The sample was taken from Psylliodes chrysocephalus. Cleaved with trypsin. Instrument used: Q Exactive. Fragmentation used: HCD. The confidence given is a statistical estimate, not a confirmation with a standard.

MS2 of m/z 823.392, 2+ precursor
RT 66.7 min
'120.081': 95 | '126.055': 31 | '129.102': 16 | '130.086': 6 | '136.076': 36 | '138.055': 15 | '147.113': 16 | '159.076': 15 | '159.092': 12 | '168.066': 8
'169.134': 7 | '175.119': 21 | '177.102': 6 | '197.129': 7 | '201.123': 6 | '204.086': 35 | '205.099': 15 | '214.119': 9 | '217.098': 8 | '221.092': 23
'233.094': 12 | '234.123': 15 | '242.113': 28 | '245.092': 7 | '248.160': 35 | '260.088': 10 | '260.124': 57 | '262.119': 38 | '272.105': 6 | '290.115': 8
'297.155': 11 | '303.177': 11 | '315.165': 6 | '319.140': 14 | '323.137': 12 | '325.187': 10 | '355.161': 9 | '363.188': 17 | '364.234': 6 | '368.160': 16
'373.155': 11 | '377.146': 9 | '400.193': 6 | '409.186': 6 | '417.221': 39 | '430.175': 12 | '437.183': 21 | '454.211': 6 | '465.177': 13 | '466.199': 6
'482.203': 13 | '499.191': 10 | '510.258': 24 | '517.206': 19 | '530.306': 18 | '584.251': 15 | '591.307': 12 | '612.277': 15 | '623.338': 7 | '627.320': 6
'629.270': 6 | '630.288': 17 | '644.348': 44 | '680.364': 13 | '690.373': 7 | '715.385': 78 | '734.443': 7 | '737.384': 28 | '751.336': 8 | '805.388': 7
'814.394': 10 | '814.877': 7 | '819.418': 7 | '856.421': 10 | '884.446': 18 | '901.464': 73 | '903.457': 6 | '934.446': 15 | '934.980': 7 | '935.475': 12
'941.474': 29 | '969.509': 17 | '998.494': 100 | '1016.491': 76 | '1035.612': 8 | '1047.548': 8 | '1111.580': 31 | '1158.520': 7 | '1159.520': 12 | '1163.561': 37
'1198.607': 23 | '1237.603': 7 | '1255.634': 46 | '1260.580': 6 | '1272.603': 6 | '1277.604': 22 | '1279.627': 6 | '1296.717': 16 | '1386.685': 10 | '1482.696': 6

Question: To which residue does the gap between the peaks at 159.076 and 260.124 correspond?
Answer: Here the gap is 101.048, a match for threonine (T) with its residue mass of 101.048.

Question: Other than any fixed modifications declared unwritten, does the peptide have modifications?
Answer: No, none.

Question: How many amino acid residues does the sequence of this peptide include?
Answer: Length: 17 residues.

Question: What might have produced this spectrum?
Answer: TGTMGSLGGFGGLFDTK 90%

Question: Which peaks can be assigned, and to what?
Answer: Imm-F at 120.08, y1-H2O at 129.10, y1-NH3 at 130.09, y1 at 147.11, b2 at 159.08, b3-H2O at 242.11, y2 at 248.16, b3 at 260.12, int GGF at 262.12, int GTM-H2O at 272.11, int GTM at 290.12, int GSLG at 315.17, int GGFG at 319.14, y3 at 363.19, b4-H2O at 373.16, b5-H2O at 430.18, y4 at 510.26, b6-H2O at 517.21, y5 at 623.34, b7-H2O at 630.29, y6 at 680.36, y7 at 737.38, parent-H2O^2+ at 814.39, y8 at 884.45, y9 at 941.47, y10 at 998.49, y11 at 1111.58, y12 at 1198.61, y13 at 1255.63, y14 at 1386.69

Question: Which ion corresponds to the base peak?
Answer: m/z 998.494, ion y10, the last 10 residues (GGFGGLFDTK), charge 1+.

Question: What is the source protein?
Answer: Trifunctional purine biosynthetic protein adenosine-3 (PSYICH_LOCUS6474, A0A9P0CQ12), residues 466 to 482.

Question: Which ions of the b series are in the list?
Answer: b2 and b3.

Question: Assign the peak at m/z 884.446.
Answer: m/z 884.446 is y8: the last 8 residues (FGGLFDTK), charge 1+.